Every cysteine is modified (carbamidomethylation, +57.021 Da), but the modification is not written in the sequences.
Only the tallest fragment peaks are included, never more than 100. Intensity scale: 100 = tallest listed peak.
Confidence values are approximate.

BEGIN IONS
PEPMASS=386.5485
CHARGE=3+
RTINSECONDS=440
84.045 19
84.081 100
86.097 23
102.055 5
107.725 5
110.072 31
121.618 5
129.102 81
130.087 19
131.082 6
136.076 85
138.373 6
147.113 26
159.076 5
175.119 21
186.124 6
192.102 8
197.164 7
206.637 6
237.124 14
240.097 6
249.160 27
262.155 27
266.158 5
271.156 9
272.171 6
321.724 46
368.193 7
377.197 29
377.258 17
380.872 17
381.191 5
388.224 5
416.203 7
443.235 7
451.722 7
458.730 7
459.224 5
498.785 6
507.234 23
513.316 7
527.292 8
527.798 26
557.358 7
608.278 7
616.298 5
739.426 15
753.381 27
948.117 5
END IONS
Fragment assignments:
84.045: E-H2O immonium
84.081: K-NH3 immonium
86.097: L/I immonium
102.055: E immonium
110.072: H immonium
129.102: y1-H2O+
130.087: y1-NH3+
136.076: Y immonium
147.113: y1+
206.637: y3++
262.155: y4-H2O++
271.156: y4++
368.193: y6-H2O++
377.197: y6++
377.258: a3+
380.872: precursor-NH3+++
388.224: b3-NH3+
458.730: y7++
753.381: y6+
Shortlist:
  KLYPDEHKK [0.99]
Mass error: -0.3 ppm
Bonds covered: 5 of 8
Precursor neutral mass: 1156.624 Da
Stretches of unproven order: K1-L2, P4-D5, H7-K8

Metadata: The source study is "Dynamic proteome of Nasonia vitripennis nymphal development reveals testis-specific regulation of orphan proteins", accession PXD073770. The material is from Nasonia vitripennis. Proteins were cut into peptides with trypsin. Measured on Q Exactive HF.